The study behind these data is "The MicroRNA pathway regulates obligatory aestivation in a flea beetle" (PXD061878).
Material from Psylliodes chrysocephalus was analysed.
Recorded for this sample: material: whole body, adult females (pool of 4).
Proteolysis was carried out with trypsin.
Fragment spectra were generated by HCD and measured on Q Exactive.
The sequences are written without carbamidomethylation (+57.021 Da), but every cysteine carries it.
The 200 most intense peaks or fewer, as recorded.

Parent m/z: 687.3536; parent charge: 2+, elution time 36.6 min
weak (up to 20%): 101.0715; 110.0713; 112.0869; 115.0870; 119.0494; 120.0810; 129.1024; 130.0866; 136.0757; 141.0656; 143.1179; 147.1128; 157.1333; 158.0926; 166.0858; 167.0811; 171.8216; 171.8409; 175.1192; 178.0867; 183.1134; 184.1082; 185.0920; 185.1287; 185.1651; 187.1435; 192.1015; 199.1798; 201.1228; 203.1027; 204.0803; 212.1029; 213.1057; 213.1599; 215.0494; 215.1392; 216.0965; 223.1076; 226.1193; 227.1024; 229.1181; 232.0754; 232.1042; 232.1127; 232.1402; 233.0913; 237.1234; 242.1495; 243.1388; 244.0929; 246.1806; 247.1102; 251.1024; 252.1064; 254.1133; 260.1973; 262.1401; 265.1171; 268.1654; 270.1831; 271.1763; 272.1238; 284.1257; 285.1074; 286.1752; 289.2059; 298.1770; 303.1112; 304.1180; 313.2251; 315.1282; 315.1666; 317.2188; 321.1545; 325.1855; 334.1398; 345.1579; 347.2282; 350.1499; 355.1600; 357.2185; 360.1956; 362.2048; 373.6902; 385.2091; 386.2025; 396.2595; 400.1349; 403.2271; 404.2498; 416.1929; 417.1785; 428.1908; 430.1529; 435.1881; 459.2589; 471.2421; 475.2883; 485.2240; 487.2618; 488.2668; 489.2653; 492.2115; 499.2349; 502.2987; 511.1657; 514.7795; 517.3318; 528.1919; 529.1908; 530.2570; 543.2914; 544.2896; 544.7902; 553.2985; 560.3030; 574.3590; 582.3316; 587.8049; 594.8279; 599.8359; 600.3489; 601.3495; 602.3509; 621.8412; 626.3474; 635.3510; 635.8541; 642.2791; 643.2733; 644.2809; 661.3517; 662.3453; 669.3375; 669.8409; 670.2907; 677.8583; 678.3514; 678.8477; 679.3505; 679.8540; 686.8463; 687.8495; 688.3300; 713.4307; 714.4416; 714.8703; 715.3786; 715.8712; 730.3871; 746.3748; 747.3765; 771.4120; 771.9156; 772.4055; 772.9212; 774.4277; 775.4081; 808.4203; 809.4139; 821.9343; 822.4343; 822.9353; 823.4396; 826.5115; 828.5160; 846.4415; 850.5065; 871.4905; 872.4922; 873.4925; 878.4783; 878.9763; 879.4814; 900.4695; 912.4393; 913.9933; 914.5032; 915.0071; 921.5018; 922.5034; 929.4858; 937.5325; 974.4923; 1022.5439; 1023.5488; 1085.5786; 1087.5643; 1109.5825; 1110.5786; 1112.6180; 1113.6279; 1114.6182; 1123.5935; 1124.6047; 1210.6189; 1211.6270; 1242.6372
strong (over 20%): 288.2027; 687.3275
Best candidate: YSTTLFTNEAVK, 99%
Modifications: none
Theoretical neutral mass: 1372.6874 Da
Error: +3.8 ppm
Cleavages seen: 10 of 11
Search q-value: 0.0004
Measured neutral mass: 1372.693 Da
Matched peaks:
ion	m/z
imm. F	120.0810
y_1-H2O	129.1024
y_1-NH3	130.0866
imm. Y	136.0757
y_1	147.1128
a_2	223.1076
b_2-H2O	233.0913
y_2	246.1806
b_2	251.1024
b_2 13C	252.1064
y_3	317.2188
b_3-H2O	334.1398
b_4-H2O	435.1881
y_10-H2O 2+	553.2985
y_5	560.3030
y_6	661.3517
parent-H2O 2+	678.3514
parent-H2O 2+ 13C	678.8477
parent-H2O 2+ 13C2	679.3505
parent-H2O 2+ 13C3	679.8540
y_7	808.4203
y_8	921.5018
y_8 13C	922.5034
y_9	1022.5439
y_9 13C	1023.5488
y_10	1123.5935
y_10 13C	1124.6047
y_11	1210.6189
y_11 13C	1211.6270
Likely co-fragmented peptide: ACALTIADENKPGEAIGSIK, 3+, precursor 686.69. Ions: b_2 232.0754, y_2 260.1973, b_3 303.1112, y_3 347.2282, y_4 404.2498, b_4 416.1929, y_5 517.3318, y_9 871.4905, y_11 1113.6279